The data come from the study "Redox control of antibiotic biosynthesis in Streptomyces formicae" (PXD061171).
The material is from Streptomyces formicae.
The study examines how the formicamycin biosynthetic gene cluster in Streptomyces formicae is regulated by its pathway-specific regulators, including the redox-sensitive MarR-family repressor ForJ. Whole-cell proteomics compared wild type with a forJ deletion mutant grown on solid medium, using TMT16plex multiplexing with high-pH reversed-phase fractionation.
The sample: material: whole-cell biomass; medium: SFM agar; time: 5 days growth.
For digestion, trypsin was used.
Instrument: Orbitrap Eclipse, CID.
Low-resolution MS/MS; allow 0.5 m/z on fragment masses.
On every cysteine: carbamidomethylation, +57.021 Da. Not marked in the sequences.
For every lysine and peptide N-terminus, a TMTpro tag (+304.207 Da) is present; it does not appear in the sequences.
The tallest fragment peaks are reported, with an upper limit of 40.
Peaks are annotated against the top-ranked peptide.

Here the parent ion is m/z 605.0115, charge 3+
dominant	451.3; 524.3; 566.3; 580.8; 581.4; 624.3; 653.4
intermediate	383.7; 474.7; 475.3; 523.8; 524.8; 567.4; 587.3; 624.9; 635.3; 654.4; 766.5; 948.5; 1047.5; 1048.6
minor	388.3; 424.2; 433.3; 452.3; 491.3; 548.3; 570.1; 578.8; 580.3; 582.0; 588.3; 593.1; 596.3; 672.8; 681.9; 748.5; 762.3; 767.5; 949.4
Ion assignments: 383.7 is y4++, 451.3 is y1, 452.3 is y1 isotope, 474.7 is b6++, 524.3 is b7++, 548.3 is y2-H2O, 566.3 is y2, 567.4 is y2 isotope, 580.8 is b8++, 624.3 is b9++, 635.3 is y3-H2O, 653.4 is y3, 654.4 is y3 isotope, 672.8 is b10-H2O++, 681.9 is b10++, 748.5 is y4-H2O, 762.3 is b4, 766.5 is y4, 767.5 is y4 isotope, 948.5 is b6, 949.4 is b6 isotope, 1047.5 is b7, 1048.6 is b7 isotope
Candidates:
- VTEQGEVISDK (prob. 99%)
Mods: only the fixed ones
Elemental formula: C66[13C]14H135N15[15N]4O27
Calculated mass: 1812.0126 Da
Precursor error: +0.0 ppm
Backbone bonds with an ion: 6 of 10
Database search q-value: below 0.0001
Protein match: Phosphoenolpyruvate carboxylase (ppc, A0A291Q9V6)
Protein positions: 639-649
Neutral mass: 1812.013 Da